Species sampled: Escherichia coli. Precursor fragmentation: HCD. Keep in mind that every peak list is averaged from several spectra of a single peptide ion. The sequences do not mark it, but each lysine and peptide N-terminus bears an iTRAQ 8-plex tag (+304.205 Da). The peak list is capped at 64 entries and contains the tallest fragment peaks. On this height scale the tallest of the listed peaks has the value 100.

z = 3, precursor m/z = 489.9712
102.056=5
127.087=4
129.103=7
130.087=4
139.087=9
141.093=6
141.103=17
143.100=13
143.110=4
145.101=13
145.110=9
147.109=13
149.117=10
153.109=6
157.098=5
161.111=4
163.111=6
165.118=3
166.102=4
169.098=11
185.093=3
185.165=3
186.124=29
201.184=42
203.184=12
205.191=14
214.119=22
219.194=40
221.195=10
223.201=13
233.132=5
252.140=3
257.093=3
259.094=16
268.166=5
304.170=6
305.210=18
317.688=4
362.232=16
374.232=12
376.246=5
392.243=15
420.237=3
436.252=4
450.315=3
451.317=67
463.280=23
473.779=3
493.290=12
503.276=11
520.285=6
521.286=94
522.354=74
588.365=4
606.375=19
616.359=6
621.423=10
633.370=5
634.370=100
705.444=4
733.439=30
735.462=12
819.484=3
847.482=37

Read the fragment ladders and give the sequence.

The precursor sits at m/z 489.9712 with charge 3+, so the neutral mass is 1466.892 Da.

The y series is read from the C-terminus and starts from water plus a proton (19.018):
y1 451.317: +432.299 = K(+304.21)
y2 522.354: +71.037 = A
y3 621.423: +99.069 = V
y4 735.462: +114.039 = N
The whole peptide (MH+) lies 732.44 above the last y ion, matching a gap, left open

b series, read from the N-terminus, beginning at a proton (1.007):
b1 392.243: +391.236 = S with the terminal +304.21
b2 521.286: +129.043 = E
b3 634.370: +113.084 = L/I
b4 733.439: +99.069 = V
b5 847.482: +114.043 = N
From the last b ion up to MH+ less water: 602.41 = a gap, left open

It matches SELVNVAK, which is 1466.892 Da by calculation. Caveat: nothing in these steps tells L from I.

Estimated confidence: 99%
Peak annotations: 451.317 = y1 +K, 522.354 = y2 +A, 621.423 = y3 +V, 735.462 = y4 +N, 392.243 = b1 +S, 521.286 = b2 +E, 634.370 = b3 +L, 733.439 = b4 +V, 847.482 = b5 +N, 503.276 = b2-H2O, 616.359 = b3-H2O, 493.290 = a2, 606.375 = a3, 705.444 = a4, 819.484 = a5, 186.124 = int VN-CO, 214.119 = int VN, 102.056 = immonium E, 305.210 = tag ion